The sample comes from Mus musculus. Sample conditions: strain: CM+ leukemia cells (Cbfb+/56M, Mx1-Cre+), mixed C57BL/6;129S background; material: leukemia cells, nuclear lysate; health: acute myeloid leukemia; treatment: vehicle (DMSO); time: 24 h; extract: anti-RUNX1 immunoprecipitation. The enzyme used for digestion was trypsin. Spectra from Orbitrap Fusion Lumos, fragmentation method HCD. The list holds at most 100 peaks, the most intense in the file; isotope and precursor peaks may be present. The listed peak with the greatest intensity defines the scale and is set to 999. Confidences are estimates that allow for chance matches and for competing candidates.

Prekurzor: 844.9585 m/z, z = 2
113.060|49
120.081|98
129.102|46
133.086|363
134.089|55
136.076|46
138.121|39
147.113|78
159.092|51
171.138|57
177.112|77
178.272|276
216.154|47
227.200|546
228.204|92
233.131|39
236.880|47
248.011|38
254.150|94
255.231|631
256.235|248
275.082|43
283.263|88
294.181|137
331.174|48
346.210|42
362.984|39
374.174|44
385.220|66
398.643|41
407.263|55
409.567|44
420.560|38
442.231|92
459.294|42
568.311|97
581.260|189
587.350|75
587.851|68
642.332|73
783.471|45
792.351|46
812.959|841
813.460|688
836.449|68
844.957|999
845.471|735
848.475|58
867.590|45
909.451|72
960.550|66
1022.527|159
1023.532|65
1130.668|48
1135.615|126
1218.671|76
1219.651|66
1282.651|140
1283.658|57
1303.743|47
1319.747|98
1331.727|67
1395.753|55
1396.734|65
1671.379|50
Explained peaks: y1 147.113 | y2 294.181 | y3 407.263 | b3 385.220 | b7 909.451 | b8 1022.527 | b9 1135.615 | b9(2+) 568.311 | b10 1282.651 | y1-18 129.102 | precursor-64(2+) 812.959 | precursor-17(2+) 836.449 | precursor(2+) 844.957 | imm(F) 120.081 | precursor-64(2+) M+1 813.460 | b8 M+1 1023.532 | b10 M+1 1283.658
Match: RLDFTEFLLM[Oxidation]IFK
Chance of being right: 98%
Other possibilities: none
Modifications: oxidation on M10 | Molecular formula: C81H125N17O20S | Theoretical neutral mass: 1687.9008 Da | Mass error: +1.0 ppm